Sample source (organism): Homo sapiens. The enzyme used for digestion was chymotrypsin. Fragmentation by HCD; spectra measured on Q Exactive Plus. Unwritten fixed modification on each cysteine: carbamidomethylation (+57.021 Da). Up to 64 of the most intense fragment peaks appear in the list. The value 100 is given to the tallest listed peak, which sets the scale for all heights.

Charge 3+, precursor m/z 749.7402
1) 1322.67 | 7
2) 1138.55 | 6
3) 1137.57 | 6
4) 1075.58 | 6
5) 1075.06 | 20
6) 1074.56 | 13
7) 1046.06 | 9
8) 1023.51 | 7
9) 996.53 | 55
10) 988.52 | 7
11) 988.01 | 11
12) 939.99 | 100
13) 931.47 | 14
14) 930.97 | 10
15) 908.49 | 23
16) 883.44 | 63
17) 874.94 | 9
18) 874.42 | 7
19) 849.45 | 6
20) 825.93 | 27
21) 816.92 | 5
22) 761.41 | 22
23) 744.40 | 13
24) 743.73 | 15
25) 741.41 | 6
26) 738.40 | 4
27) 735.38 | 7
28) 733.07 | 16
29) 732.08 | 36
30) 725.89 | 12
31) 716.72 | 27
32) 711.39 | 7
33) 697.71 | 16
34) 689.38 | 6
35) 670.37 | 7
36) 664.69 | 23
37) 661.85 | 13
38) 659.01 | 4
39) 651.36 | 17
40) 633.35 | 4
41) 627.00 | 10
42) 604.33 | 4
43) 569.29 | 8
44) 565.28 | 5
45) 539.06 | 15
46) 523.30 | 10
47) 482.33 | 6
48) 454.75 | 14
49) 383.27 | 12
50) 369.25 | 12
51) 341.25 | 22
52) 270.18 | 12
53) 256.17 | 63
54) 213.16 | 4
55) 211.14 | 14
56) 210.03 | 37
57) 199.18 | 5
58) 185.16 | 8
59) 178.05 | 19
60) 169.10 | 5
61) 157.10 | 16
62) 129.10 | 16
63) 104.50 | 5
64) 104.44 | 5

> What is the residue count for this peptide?
Number of residues: 21.

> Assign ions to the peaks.
y4 = 523.30, y5 +Q = 651.36, y8 +GTV = 908.49, y8^2+ = 454.75, y9 +D = 1023.51, y10 +N = 1137.57, y10^2+ = 569.29, y12 +GK = 1322.67, y12^2+ = 661.85, y13^2+ +K = 725.89, y14^2+ +A = 761.41, y15^2+ +E = 825.93, y16^2+ +D = 883.44, y17^2+ +L = 939.99, y18^2+ +I = 996.53, y18^3+ = 664.69, y19^2+ +V = 1046.06, y19^3+ = 697.71, y20^2+ +G = 1074.56, y20^3+ = 716.72, b2 +VG = 157.10, b3 +V = 256.17, b4 +I = 369.25, b5 +L = 482.33, b13^2+ = 670.37, y15-18^2+ = 816.92, y16-17^2+ = 874.94, y17-18^2+ = 930.97, y17-17^2+ = 931.47, y18-17^2+ = 988.01, b12-17^2+ = 604.33, a2 = 129.10, a4 = 341.25, precursor-18^3+ = 743.73, int. VI-28 = 185.16, int. VI = 213.16, int. GVI = 270.18, int. GVIL = 383.27, y20^2+ M+1 = 1075.06

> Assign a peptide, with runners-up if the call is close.
VGVILDEAKGKNDGTVQGRKY
Match confidence: 0.99
Other contenders: none